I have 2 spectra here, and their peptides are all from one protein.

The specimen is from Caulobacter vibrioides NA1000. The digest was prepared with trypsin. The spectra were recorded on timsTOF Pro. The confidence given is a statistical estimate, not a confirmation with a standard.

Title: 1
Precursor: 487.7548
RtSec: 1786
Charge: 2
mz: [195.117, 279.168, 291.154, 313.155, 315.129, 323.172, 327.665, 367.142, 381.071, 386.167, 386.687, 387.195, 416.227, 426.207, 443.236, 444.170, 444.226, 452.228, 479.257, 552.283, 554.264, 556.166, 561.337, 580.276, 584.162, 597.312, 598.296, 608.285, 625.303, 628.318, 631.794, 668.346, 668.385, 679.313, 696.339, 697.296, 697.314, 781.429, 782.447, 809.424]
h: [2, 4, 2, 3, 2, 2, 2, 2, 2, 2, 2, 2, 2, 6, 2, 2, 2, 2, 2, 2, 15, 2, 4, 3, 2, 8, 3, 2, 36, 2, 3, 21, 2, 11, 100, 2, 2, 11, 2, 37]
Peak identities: 279.17 -> y2, 313.16 -> b6++, 315.13 -> int DQA, 386.17 -> int DQAA, 426.21 -> b4, 554.26 -> b5, 625.30 -> b6, 668.35 -> a7, 679.31 -> b7-NH3, 696.34 -> b7, 781.43 -> a8, 809.42 -> b8
Likeliest peptide: GRPDQAALF
Estimated confidence: 98%

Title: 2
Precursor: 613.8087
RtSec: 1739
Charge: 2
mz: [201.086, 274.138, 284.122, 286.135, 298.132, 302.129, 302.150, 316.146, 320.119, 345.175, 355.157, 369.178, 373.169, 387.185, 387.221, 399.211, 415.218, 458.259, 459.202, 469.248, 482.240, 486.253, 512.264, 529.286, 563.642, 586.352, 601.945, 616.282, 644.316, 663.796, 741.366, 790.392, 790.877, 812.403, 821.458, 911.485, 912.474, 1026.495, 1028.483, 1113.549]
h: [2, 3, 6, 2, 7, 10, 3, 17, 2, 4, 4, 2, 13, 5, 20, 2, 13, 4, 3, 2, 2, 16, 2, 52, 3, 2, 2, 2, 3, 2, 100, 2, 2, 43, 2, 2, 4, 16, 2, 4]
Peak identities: 284.12 -> int APD, 316.15 -> b3, 373.17 -> int SDVA, 387.22 -> a4, 415.22 -> b4, 458.26 -> a5, 486.25 -> b5, 512.26 -> y4-NH3, 529.29 -> y4, 644.32 -> y5, 741.37 -> y6, 812.40 -> y7, 911.49 -> y8, 1026.50 -> y9
Likeliest peptide: LSDVAPDPAWR
Estimated confidence: 99%

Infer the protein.
Peptidase, M16 family (CCNA_02721, A0A0H3CCX1).

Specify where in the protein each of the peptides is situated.
LSDVAPDPAWR (66-76), GRPDQAALF (794-802).

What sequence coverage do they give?
Covered: 20 of 976 residues = 2%.